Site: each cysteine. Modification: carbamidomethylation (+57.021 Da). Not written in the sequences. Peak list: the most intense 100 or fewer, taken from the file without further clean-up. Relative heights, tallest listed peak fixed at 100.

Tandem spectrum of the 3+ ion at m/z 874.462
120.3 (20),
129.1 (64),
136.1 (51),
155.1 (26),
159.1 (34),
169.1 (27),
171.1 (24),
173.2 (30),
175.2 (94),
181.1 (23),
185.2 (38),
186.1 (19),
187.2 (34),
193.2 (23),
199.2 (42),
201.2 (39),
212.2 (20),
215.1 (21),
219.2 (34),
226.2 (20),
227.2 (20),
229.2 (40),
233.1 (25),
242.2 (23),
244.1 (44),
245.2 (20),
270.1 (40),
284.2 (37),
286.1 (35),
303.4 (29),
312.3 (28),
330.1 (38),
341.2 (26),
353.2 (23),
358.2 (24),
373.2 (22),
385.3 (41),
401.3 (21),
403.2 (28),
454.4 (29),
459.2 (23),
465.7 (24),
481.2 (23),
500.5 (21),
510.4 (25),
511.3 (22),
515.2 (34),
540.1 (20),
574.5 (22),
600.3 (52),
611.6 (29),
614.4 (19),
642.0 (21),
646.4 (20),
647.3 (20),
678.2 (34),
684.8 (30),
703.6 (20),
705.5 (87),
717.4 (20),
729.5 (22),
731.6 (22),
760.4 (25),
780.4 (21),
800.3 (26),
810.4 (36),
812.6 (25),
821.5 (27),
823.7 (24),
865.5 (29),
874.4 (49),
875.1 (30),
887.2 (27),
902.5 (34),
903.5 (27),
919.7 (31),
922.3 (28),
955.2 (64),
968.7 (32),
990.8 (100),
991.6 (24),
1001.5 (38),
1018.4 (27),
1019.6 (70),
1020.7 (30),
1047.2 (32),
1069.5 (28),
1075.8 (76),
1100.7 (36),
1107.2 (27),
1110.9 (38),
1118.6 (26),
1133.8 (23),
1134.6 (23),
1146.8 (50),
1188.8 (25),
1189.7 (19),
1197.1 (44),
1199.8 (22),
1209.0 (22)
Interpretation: MPTAAGLAATLVDGVLGDRPDAPEKR [99%]
Mods: none | Elemental formula: C112H189N33O37S | Matched intensity: 28% | Backbone bonds with an ion: 14 of 25 | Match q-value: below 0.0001 | Protein match: D-erythrulose kinase (derK, A0QXE4) | Residues: 227-252 | Stretches of unproven order: M1-P2, G6-L7, T10-D13, G14-V15, L16-D18, R19-P20, A22-E24
Peak annotations: {"175.2": "y(1)", "201.2": "a(2)", "229.2": "b(2)", "303.4": "y(2)", "330.1": "b(3)", "358.2": "y(6)²⁺", "401.3": "b(4)", "600.3": "y(5)", "684.8": "b(15)²⁺", "705.5": "y(13)²⁺", "812.6": "y(7) or y(15)²⁺", "919.7": "y(17)²⁺", "955.2": "y(18)²⁺", "968.7": "y(8)", "990.8": "y(19)²⁺", "1047.2": "y(20)²⁺ or b(22)²⁺", "1075.8": "y(21)²⁺", "1146.8": "y(23)²⁺", "1197.1": "y(24)²⁺"}

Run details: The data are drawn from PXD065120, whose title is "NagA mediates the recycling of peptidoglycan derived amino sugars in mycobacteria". The sample was taken from Mycolicibacterium smegmatis. The sample: material: whole cells; medium: Middlebrook 7H9; time: mid-exponential phase (OD600 0.8); genotype: wild type. Digest: trypsin. The measurements were made on Orbitrap Fusion. Fragment masses are of low resolution, good to about 0.5 m/z.